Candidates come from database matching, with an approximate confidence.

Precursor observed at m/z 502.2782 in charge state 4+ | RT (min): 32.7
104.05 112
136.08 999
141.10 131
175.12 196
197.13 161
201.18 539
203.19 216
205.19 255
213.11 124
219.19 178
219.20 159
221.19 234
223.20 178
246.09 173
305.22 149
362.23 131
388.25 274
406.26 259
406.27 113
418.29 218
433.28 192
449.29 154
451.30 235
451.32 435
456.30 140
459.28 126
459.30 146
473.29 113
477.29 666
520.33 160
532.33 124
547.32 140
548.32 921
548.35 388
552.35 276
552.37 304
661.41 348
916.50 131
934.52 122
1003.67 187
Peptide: [iTRAQ8plex]-TAAIANSMNYLTK[iTRAQ8plex] (0.90)
Modifications: an iTRAQ 8-plex tag on the N-terminus and an iTRAQ 8-plex tag on K13 | Elemental formula: C74[13C]14H148N22[15N]2O26S | Theoretical neutral mass: 2005.1128 Da | Error: -14.5 ppm | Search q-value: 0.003 | Species: Felis catus | Residues the ladder does not order: A5-L11
Fragment matches:
136.08 immonium Y
548.32 b3
477.29 b2
451.32 y1
661.41 b4
552.37 y2
406.26 b1
520.33 a3
449.29 a2
916.50 b7-NH3
459.28 b2-H2O
104.05 immonium M

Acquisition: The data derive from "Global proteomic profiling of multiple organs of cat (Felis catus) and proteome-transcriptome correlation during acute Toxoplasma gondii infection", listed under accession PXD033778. Sample: Felis catus. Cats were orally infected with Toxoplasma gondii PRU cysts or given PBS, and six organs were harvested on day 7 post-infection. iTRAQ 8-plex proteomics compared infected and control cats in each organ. Recorded for this sample: time: 7 days post-infection. The peptides result from digestion with trypsin. Tandem mass spectra were obtained on TripleTOF 5600.